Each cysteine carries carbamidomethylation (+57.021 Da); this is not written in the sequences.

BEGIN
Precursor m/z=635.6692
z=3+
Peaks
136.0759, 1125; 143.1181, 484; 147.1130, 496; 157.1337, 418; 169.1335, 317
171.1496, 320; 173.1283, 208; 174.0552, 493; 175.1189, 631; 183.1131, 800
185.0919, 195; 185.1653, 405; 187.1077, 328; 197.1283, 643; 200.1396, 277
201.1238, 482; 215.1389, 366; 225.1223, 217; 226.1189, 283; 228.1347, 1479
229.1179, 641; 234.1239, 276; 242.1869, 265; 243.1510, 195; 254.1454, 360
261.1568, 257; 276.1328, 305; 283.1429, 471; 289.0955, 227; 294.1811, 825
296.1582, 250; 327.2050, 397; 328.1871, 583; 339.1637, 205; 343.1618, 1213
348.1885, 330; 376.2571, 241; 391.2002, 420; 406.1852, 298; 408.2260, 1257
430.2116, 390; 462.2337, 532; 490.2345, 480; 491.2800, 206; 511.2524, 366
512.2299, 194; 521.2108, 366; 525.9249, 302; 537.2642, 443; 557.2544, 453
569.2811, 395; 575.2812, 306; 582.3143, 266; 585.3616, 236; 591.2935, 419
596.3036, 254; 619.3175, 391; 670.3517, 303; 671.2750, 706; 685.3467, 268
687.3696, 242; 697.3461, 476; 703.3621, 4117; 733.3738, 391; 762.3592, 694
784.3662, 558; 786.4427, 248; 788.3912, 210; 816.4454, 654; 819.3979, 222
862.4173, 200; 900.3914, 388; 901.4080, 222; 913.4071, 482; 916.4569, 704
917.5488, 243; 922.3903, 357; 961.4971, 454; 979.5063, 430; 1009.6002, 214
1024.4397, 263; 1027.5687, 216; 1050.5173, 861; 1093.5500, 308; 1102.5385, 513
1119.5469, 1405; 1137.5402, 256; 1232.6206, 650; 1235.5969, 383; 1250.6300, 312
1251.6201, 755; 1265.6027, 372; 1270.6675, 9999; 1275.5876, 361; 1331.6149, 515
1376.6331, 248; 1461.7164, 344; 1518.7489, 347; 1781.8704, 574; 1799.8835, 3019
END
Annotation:
136.0759 imm Y
147.1130 y1
200.1396 a3
228.1347 b3
327.2050 b4
376.2571 y3
491.2800 y4
685.3467 y6-H2O
703.3621 y6
816.4454 y7
961.4971 y8-H2O
979.5063 y8
1093.5500 y9
1251.6201 y11
Leading candidate: GAVVIDVGTNYIPDDTKK (99%)
PTMs: none; Molecular formula: C84H137N21O29; Monoisotopic mass: 1903.9891 Da; Explained intensity: 19%; Bond coverage: 10 of 17; Order not shown by the fragments: G1-V3, I5-V7, G8-T9, P13-D14, T16-K17

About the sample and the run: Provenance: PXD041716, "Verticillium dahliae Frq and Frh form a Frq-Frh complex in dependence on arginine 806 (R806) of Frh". Sample origin: Verticillium dahliae JR2. The protease used was trypsin. The mass spectrometer used for acquisition was Q Exactive HF. Note that fragments of known charge are reported as if singly charged.